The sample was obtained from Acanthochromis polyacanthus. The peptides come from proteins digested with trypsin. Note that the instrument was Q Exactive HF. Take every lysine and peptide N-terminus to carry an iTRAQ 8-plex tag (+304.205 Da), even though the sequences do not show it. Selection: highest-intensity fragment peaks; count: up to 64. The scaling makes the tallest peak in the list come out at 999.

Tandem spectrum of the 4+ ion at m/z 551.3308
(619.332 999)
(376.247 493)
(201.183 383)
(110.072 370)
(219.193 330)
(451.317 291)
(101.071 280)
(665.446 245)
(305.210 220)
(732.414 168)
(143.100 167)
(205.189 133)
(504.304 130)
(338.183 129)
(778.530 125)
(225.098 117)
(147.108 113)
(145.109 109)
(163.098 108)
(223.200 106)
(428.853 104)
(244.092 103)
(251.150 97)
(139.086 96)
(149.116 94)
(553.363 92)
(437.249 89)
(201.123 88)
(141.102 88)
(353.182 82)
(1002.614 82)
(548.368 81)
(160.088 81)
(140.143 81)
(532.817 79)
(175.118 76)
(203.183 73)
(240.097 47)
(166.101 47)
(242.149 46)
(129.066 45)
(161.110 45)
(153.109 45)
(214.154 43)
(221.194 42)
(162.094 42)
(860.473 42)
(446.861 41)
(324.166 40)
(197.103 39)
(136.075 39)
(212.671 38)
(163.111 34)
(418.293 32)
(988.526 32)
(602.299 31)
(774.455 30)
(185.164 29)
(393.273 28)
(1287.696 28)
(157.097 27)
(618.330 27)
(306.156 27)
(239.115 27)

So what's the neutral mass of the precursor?
Taking the proton mass 1.00728 off the m/z and then multiplying by 4 gives 2201.294 Da.

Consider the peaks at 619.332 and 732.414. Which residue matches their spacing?
The peaks are 113.082 apart, matching leucine or isoleucine (L/I) with residue mass 113.084.

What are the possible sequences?
AQDLQQLVSHLITK, probability 0.99

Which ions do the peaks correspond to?
y1 at 451.317 | y3 at 665.446 | y4 at 778.530 | y6 at 1002.614 | b1 at 376.247 | b2 at 504.304 | b3 at 619.332 | b4 at 732.414 | b5 at 860.473 | b6 at 988.526 | b9 at 1287.696 | b3-NH3 at 602.299 | internal SH-CO at 197.103 | internal LQ-CO at 214.154 | internal SH at 225.098 | internal LQ at 242.149 | internal QD at 244.092 | internal HL at 251.150 | internal VSH-H2O at 306.156 | internal VSH at 324.166 | internal LVSH at 437.249 | imm Q at 101.071 | imm H at 110.072 | intact tag at 305.210

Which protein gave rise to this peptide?
Purine nucleoside phosphorylase (A0A3Q1GSC3), residues 282 to 295.

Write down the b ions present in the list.
b1, b2, b3, b4, b5, b6 and b9.

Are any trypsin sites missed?
No missed sites.

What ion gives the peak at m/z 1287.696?
The identity of the m/z 1287.696 peak is b9: the first 9 residues (AQDLQQLVS), charge 1+.